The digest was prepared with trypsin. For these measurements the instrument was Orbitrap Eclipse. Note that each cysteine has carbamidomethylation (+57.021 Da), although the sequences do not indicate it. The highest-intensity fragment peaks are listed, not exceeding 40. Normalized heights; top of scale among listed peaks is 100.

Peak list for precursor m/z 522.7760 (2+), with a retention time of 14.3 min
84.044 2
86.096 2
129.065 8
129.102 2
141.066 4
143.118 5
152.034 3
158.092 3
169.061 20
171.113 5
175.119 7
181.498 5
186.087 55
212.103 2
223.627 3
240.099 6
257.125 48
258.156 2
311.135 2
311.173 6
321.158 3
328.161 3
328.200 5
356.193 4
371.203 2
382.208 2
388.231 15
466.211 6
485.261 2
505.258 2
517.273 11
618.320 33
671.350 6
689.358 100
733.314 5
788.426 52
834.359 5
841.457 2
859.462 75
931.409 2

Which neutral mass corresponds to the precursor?
With 1.00728 as the proton mass, (m/z − 1.00728) × 2 = 1043.537 Da.

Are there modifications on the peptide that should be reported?
The answer is no.

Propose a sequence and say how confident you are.
GQAVATEGGVR
Certainty: very high, 99%
Other possibilities: -

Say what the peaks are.
mz,ion
84.044,E-H2O immonium
143.118,int AV-CO
158.092,a2
169.061,b2-NH3
171.113,int AV
175.119,y1
186.087,b2
240.099,b3-NH3
257.125,b3
328.200,a4
356.193,b4
371.203,y4-NH3
388.231,y4
485.261,y10-H2O 2+
517.273,y5
618.320,y6
671.350,y7-H2O
689.358,y7
788.426,y8
841.457,y9-H2O
859.462,y9

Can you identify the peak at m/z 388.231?
At m/z 388.231 the ion is y4, which denotes the last 4 residues (GGVR), charge 1+.

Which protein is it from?
LETM1 family protein (TGME49_288400, S8EWP8), residues 664 to 674.

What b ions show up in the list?
b2, b3 and b4.